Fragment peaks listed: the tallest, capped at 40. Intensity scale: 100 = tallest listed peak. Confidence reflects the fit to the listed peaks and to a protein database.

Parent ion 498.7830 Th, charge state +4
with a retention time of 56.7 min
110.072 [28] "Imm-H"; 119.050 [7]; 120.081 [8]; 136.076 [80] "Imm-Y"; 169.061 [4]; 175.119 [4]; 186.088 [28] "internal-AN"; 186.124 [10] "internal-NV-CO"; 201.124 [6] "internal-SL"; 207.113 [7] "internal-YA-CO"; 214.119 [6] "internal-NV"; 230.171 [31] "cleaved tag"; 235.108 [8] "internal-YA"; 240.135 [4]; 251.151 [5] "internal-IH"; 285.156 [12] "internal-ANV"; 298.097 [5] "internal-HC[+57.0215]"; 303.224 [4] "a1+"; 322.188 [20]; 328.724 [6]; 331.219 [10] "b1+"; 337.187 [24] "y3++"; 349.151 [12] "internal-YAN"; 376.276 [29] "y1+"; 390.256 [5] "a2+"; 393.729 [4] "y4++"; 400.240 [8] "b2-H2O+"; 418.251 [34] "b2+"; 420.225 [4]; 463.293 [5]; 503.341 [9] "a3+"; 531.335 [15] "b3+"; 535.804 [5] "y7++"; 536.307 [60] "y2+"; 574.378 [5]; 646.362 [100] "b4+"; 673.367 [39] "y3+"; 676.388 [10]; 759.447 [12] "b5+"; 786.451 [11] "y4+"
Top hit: [+229.1629]-TSLDLYANVIHC[+57.0215]K[+229.1629]
ID confidence: 99%
Calculated mass: 1991.0916 Da; Error: +5.7 ppm; Share of listed intensity explained: 89%; Bond coverage: 10 of 12; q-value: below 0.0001; From protein: Isocitrate dehydrogenase [NAD] subunit gamma 1, mitochondrial (Idh3g, P70404); Position in protein: 137-149; Protein's organism: Mus musculus

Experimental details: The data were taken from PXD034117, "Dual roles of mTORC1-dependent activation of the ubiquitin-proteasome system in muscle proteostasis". The sample material stems from Mus musculus. Sample conditions: material: skeletal muscle. Digested with trypsin. Instrument = Q Exactive HF.